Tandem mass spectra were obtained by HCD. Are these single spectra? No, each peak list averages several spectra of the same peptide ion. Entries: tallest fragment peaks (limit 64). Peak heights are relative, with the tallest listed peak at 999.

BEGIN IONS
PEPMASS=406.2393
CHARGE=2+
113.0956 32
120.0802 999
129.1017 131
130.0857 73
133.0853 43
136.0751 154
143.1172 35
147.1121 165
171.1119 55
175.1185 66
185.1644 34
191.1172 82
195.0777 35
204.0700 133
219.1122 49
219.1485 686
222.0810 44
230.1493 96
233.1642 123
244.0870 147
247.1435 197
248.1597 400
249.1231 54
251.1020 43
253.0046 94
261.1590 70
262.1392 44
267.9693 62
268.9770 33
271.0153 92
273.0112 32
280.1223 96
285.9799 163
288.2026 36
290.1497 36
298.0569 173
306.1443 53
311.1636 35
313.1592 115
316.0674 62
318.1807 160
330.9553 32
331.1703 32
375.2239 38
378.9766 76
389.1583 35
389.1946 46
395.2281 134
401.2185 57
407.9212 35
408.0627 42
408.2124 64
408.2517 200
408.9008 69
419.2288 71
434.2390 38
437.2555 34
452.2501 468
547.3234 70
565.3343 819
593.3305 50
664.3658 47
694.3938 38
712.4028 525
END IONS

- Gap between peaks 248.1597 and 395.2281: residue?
  For a gap of 147.0684, the match is phenylalanine (F), with residue mass 147.0684.

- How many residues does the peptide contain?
  Residue count: 7.

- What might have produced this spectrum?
  VFLGFTK (0.99)

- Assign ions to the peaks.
  - imm(F), 120.0802
- y(1)-H2O, 129.1017
- y(1)-NH3, 130.0857
- int. LG-CO, 143.1172
- y(1), 147.1121
- int. LG, 171.1119
- a(2), 219.1485
- y(2)-H2O, 230.1493
- int. FL-CO, 233.1642
- b(2), 247.1435
- y(2), 248.1597
- int. FT, 249.1231
- int. FL, 261.1590
- int. GFT, 306.1443
- int. FLG, 318.1807
- y(3), 395.2281
- int. LGFT, 419.2288
- y(4)-H2O, 434.2390
- y(4), 452.2501
- y(5)-H2O, 547.3234
- y(5), 565.3343
- y(6)-H2O, 694.3938
- y(6), 712.4028

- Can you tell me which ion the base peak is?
  It is imm(F) at m/z 120.0802: the immonium ion of phenylalanine.

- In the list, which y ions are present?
  y1, y2, y3, y4, y5 and y6.

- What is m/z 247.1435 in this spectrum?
  For m/z 247.1435, the assignment is b(2): the first 2 residues (VF), charge 1+.

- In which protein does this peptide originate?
  Calpain-12 (CAPN12, Q6ZSI9), residues 269 to 275.